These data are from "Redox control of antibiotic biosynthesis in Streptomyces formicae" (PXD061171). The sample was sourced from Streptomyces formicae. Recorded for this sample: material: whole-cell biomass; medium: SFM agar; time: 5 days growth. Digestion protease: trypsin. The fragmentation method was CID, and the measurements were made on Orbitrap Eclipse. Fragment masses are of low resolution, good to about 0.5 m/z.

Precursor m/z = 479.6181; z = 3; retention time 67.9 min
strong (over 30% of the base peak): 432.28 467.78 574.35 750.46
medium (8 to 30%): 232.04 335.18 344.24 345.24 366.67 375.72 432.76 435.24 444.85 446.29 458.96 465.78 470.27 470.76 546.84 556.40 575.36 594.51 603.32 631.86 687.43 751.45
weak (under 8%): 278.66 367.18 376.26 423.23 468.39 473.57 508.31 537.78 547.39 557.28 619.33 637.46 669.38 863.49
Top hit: (tmtpro)-SGTSLIQTIGR
Probability correct: 99%
Modified residues: a TMTpro tag on the N-terminus; Elemental formula: C55[13C]7H110N16[15N]2O20; Theoretical neutral mass: 1435.8319 Da; Matched intensity: 71%; Protein's organism: Streptomyces formicae; Neutral mass: 1435.832 Da; Order taken from the database: S1-S4
Peaks accounted for: 232.04 [y(2)], 278.66 [y(5)-H2O++], 335.18 [y(6)-H2O++], 344.24 [y(6)++], 345.24 [y(3)], 375.72 [b(5)++], 423.23 [b(6)-H2O++], 432.28 [b(6)++], 435.24 [y(8)-H2O++], 446.29 [y(4)], 537.78 [b(8)-H2O++], 546.84 [b(8)++], 574.35 [y(5)], 575.36 [y(5) isotope], 594.51 [b(9)-H2O++], 603.32 [b(9)++], 619.33 [b(4)-H2O], 631.86 [b(10)++], 637.46 [b(4)], 669.38 [y(6)-H2O], 687.43 [y(6)], 750.46 [b(5)], 751.45 [b(5) isotope], 863.49 [b(6)]